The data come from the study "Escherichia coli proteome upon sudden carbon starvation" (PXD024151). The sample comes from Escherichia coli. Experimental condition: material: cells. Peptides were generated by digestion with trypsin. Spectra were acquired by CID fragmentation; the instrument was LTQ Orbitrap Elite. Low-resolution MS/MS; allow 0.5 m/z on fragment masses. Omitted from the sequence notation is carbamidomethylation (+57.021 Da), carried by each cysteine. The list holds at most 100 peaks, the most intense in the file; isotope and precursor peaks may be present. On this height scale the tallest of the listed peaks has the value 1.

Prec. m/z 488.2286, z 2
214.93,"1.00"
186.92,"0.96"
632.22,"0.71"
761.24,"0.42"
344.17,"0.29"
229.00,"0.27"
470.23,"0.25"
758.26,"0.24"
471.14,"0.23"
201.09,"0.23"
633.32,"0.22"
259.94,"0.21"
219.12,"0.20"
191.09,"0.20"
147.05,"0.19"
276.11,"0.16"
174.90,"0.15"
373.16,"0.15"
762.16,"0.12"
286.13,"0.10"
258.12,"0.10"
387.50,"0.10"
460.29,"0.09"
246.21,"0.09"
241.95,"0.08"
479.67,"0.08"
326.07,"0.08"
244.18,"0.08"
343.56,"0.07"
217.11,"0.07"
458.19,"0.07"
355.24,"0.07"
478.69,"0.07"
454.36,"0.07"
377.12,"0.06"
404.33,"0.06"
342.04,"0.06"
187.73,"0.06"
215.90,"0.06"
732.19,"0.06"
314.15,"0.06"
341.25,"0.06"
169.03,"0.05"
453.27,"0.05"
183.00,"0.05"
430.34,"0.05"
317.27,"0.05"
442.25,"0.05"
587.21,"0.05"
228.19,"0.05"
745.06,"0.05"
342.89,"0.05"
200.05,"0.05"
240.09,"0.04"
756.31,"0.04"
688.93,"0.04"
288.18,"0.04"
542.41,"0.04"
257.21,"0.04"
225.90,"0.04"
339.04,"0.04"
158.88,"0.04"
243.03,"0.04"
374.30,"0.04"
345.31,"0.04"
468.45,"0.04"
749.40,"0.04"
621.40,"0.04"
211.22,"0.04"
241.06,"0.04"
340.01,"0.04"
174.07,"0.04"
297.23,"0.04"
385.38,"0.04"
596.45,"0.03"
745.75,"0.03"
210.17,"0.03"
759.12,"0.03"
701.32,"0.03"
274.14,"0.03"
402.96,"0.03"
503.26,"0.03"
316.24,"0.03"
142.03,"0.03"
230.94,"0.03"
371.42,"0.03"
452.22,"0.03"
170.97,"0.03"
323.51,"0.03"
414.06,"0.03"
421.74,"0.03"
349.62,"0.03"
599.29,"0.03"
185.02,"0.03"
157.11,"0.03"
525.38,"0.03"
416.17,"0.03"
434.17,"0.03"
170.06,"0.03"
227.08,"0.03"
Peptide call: DVEPMQEK, probability 99%
Modifications: none; Chemical formula: C40H66N10O16S; Monoisotopic mass: 974.4379 Da; Share of listed intensity explained: 42%; Bond coverage: 4 of 7; Source protein: Lipopolysaccharide 1,2-glucosyltransferase (waaJ, P27129); Location: 157-164; Species: Escherichia coli; Measured neutral mass: 974.443 Da
Fragment matches:
147.05	y1 +K
276.11	y2 +E
632.22	y5 +PMQ
761.24	y6 +E
214.93	b2 +DV
344.17	b3 +E
258.12	y2-H2O
326.07	b3-H2O
186.92	a2
633.32	y5 iso1
762.16	y6 iso1